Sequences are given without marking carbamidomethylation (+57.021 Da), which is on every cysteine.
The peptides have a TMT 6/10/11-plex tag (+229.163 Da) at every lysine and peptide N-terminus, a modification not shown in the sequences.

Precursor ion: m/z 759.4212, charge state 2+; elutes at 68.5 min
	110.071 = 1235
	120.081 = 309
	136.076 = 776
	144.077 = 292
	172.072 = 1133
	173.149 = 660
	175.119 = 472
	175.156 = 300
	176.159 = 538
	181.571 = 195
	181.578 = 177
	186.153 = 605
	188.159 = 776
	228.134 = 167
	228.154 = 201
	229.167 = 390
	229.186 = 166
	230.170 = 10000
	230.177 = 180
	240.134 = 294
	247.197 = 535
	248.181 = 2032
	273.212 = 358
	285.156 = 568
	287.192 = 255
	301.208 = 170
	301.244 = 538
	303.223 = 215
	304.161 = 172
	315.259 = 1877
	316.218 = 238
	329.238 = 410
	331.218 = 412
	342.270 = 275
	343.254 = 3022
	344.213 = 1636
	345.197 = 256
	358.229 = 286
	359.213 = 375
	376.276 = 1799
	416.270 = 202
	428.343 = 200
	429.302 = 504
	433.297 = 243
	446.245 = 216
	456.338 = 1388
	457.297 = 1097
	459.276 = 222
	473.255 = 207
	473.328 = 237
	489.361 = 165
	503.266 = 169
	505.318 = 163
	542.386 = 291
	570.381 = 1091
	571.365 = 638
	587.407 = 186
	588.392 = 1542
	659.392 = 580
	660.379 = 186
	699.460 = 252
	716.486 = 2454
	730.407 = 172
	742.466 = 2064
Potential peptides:
* VSWQEPGEK, 90%
Theoretical neutral mass: 1516.8291 Da; Bond coverage: 6 of 8; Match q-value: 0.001; Protein's organism: Mus musculus; Residues whose order the peaks leave open: W3-Q4, P6-G7
Fragment matches: 376.276 [y1], 505.318 [y2], 659.392 [y4], 329.238 [b1], 416.270 [b2], 730.407 [b4], 301.244 [a1], 230.170 [whole tag]

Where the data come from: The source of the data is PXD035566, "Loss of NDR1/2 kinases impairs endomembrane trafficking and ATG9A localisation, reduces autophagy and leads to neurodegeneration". Sample source (organism): Mus musculus. Sample details: strain: C57BL/6J background; material: hippocampus; time: postnatal day 20; extract: total proteome (phospho-enrichment flow-through), high-pH reversed-phase fraction; tmt mix: 5 control and 5 Ndr1/2 double knockout hippocampi; fraction: high-pH fraction 4. Cleaved with trypsin. Fragmentation was carried out by HCD, with Orbitrap Eclipse as the instrument.